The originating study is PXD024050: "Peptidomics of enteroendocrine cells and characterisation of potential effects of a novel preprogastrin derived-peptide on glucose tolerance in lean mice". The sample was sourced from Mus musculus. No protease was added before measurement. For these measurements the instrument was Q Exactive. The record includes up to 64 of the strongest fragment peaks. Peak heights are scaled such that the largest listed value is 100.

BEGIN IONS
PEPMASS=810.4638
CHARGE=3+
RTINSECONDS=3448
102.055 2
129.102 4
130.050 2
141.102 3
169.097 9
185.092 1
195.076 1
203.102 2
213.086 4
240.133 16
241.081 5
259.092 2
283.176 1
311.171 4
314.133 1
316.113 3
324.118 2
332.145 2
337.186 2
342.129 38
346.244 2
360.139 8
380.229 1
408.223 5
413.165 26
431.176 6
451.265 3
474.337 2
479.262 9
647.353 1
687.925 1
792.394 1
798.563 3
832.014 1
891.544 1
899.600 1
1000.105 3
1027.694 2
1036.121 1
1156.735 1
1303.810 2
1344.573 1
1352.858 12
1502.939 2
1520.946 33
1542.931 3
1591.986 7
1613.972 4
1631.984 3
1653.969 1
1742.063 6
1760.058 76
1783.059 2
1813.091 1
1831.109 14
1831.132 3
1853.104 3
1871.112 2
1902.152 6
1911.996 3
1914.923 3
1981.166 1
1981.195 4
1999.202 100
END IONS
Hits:
* [Acetyl]-SETAPAAPAAPAPVEKTPVKKKAK 99%
Modified residues: acetylation on the N-terminus
Elemental formula: C109H185N29O33
Calculated monoisotopic mass: 2428.3690 Da
Matched intensity: 88%
Backbone bonds with an ion: 16 of 23
Observed mass: 2428.370 Da
Stretches of unproven order: P11-A12, P13-V14, T17-K20, K22-K24
Identified fragments:
102.055	a1
129.102	y1-18
130.050	b1
141.102	internal AP-28
169.097	internal AP
240.133	internal APA
241.081	b2-18
259.092	b2
311.171	internal APAA
332.145	a3
337.186	internal PAAP
342.129	b3-18
346.244	y3
360.139	b3
408.223	internal PAAPA
413.165	b4-18
431.176	b4
474.337	y4
479.262	internal PAAPAA
832.014	y16(2+)
899.600	y8
1000.105	y20(2+)
1027.694	y9
1156.735	y10
1352.858	y12
1502.939	y14-18
1520.946	y14
1591.986	y15
1742.063	y17-18
1760.058	y17
1813.091	y18-18
1831.109	y18
1902.152	y19
1981.195	y20-18
1999.202	y20